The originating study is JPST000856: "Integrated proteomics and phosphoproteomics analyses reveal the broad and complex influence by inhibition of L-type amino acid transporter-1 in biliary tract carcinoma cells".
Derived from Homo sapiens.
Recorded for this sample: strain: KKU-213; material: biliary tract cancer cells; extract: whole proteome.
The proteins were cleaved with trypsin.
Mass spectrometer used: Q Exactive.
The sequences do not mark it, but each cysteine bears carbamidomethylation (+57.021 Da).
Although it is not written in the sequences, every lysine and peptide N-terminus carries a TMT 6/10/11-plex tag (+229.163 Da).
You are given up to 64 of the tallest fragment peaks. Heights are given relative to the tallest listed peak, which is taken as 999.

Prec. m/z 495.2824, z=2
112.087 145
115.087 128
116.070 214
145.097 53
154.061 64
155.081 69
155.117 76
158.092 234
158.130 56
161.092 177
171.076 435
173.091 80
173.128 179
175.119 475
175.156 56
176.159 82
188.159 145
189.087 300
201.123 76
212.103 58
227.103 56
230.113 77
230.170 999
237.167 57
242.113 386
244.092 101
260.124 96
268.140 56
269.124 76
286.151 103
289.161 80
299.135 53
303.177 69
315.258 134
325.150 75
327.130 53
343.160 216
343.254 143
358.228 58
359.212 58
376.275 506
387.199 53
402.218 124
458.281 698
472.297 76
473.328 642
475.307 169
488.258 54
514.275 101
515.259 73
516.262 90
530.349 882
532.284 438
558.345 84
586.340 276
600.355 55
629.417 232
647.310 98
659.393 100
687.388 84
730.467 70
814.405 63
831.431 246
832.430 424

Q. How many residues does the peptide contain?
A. It has 7 residues.

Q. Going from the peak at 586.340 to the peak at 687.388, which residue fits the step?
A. The step is 101.048; threonine (T) has residue mass 101.048 and matches it.

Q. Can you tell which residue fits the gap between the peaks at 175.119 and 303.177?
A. The gap equals 128.058 and corresponds to glutamine (Q), which has a residue mass of 128.059.

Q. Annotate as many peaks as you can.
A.
112.087  imm(R-NH3)
158.092  y1-NH3+
175.119  y1+
212.103  int(AGT-H2O)
230.113  int(AGT)
230.170  intact tag
244.092  int(DAG)
286.151  y2-NH3+
303.177  y2+
315.258  a1+
343.254  b1+
387.199  y3-NH3+
458.281  b2+
514.275  y5-H2O+
515.259  y5-NH3+
532.284  y5+
558.345  a4+
586.340  b4+
647.310  y6+
659.393  a5+
687.388  b5+

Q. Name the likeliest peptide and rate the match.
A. LDAGTQR (prob. 0.90)

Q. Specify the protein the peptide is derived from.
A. Proto-oncogene tyrosine-protein kinase ROS (ROS1, P08922), residues 239 to 245.

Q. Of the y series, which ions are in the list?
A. y1, y2, y5 and y6.